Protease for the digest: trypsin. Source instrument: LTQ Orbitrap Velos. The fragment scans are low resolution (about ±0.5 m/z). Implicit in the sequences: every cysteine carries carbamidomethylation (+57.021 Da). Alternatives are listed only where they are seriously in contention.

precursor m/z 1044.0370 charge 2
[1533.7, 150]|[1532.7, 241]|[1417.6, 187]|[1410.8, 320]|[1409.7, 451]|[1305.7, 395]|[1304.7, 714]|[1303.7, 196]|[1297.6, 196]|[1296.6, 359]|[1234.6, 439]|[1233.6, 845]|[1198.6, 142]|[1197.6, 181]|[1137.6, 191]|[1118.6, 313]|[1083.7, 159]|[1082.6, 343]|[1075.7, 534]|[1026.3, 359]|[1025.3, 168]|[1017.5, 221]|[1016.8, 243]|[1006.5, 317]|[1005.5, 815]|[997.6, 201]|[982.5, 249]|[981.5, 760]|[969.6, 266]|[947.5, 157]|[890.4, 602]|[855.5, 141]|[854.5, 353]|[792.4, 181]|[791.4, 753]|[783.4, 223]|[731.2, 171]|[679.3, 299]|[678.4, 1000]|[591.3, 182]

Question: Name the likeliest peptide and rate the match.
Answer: AQLLEDLADLDVLSTDDLK
Confidence: secure

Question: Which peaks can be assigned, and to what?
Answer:
591.3,y5+
678.4,y6+
679.3,y6+ M+1
783.4,b7+
791.4,y7+
792.4,y7+ M+1
854.5,b8+
855.5,b8+ M+1
890.4,y8+
969.6,b9+
1005.5,y9+
1006.5,y9+ M+1
1082.6,b10+
1083.7,b10+ M+1
1118.6,y10+
1197.6,b11+
1198.6,b11+ M+1
1233.6,y11+
1234.6,y11+ M+1
1296.6,b12+
1297.6,b12+ M+1
1304.7,y12+
1305.7,y12+ M+1
1409.7,b13+
1410.8,b13+ M+1
1417.6,y13+
1532.7,y14+
1533.7,y14+ M+1